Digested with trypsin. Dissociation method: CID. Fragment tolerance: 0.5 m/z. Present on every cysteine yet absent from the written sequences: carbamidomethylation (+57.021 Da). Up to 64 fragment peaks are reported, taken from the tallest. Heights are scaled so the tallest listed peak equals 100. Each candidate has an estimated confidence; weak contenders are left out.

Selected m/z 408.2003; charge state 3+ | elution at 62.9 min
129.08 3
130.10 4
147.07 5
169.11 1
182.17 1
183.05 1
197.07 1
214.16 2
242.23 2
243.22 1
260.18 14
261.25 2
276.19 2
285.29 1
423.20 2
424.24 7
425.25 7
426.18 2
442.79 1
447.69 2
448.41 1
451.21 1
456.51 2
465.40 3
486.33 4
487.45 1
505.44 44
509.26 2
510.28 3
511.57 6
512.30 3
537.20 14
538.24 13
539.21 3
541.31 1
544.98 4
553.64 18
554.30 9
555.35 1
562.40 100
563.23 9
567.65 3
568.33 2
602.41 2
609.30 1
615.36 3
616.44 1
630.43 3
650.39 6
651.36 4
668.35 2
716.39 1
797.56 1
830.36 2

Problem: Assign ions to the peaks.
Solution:
ion	m/z
y1-H2O	129.08
y1-NH3	130.10
y1	147.07
y6²⁺	447.69
b7²⁺	465.40
y7²⁺	505.44
y8-H2O²⁺ or y8-NH3²⁺	553.64
y8²⁺	562.40

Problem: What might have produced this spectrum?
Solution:
  VNDREWEFK: very strong

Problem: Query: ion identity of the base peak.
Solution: That's y8²⁺ at m/z 562.40, in other words the last 8 residues (NDREWEFK), charge 2+.

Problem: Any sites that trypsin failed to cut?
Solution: Number missed: 1, directly after R4.

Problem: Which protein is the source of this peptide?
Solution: Flagellar hook protein FlgE (B9G79_02495, A0A1Z3N4W1, Bdellovibrio bacteriovorus), residues 210 to 218.

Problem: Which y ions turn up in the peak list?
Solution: y1, y6, y7 and y8.